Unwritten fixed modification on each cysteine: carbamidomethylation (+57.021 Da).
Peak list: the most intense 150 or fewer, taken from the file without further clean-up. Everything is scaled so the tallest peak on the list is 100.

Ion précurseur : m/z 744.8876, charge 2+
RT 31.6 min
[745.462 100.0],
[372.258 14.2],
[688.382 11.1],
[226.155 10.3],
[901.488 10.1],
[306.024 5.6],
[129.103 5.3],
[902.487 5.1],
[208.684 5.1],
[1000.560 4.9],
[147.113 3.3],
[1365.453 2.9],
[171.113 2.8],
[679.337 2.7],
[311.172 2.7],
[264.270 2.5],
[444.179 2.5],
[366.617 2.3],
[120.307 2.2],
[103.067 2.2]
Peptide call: LGGTCVNVGCVPKK - probable
Mods: only the fixed ones | Monoisotopic mass: 1487.7589 Da | Mass error: +1.2 ppm | Source protein: Glutathione reductase, mitochondrial (GSR, P00390) | Protein positions: 98-111
Marked peaks: y3 = 372.258, y6 = 688.382, internal-PK = 226.155, y8 = 901.488, y1-H2O = 129.103, y8 13C = 902.487, y9 = 1000.560, y1 = 147.113, b2 = 171.113, y13-H2O++ = 679.337, b4-H2O = 311.172

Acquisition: The sample analysed here came from Homo sapiens. Sample details: run type: fraction series; material: kidney cortex biopsy, pooled; fraction: gel slice 13. Digestion was done with trypsin. The experiment used Q Exactive HF as its mass spectrometer.